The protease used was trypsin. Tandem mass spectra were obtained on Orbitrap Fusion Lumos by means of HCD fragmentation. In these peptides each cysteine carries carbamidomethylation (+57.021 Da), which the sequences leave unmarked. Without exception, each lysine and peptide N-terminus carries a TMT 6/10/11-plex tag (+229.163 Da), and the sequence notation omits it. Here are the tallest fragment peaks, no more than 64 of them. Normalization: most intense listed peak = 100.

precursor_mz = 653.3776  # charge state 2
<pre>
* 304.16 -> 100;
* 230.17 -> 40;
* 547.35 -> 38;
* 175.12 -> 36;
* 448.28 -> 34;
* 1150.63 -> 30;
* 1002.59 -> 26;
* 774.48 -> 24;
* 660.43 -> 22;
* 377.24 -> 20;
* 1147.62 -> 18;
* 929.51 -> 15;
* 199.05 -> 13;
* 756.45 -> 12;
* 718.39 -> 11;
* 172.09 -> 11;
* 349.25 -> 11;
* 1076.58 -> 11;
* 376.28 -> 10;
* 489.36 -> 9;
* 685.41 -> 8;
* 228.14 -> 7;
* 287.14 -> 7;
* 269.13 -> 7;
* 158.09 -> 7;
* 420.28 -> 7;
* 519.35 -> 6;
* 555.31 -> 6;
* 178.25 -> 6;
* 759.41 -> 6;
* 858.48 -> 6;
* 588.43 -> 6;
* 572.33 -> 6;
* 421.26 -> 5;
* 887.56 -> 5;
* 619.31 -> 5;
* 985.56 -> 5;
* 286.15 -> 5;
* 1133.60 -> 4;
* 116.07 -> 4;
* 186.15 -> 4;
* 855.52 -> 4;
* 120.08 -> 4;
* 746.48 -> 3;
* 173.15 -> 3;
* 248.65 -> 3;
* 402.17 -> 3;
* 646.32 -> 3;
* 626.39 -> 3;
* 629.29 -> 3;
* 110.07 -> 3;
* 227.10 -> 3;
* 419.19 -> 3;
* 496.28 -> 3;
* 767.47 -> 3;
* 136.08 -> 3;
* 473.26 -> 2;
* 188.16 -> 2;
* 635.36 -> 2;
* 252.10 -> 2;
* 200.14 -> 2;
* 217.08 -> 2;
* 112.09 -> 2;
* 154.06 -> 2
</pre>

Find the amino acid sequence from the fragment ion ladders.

With m/z 653.3776 and charge 2+, the precursor has a neutral mass of 1304.741 Da.

y ladder, starting at 19.018 for water plus a proton, read from the C-terminus:
y1 175.12: +156.10 = R
y2 304.16: +129.04 = E
y3 419.19: +115.03 = D
y5 646.32: +227.13 = possibly A + R, or L/I + N, or Q + V (order not shown)
y6 759.41: +113.09 = L/I
y7 858.48: +99.07 = V
y8 929.51: +71.03 = A
MH+ - last y ion: 376.24 = F with the terminal +229.16

The b series is read from the N-terminus and starts from a proton (1.007):
b1 377.24: +376.23 = F with the terminal +229.16
b2 448.28: +71.04 = A
b3 547.35: +99.07 = V
b4 660.43: +113.08 = L/I
b5 774.48: +114.05 = N
b6 887.56: +113.08 = L/I
b7 1002.59: +115.03 = D
MH+ - H2O - last b ion: 285.15 = possibly E + R, or V + W (order not shown)

The peptide FAVLNLDER is the match, with a theoretical mass of 1304.729 Da. The steps do not tell L from I, so the letters chosen there are not shown by the ladders.

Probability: 0.99
Fragment matches:
304.16	y2
230.17	cleaved tag
547.35	b3
175.12	y1
448.28	b2
1002.59	b7
774.48	b5
660.43	b4
377.24	b1
929.51	y8
349.25	a1
228.14	int(LN)
287.14	y2-NH3
158.09	y1-NH3
420.28	a2
519.35	a3
759.41	y6
858.48	y7
887.56	b6
985.56	b7-NH3
286.15	y2-H2O
120.08	F immonium
746.48	a5
402.17	y3-NH3
646.32	y5
629.29	y5-NH3
419.19	y3
200.14	int(LN-CO)
112.09	R-NH3 immonium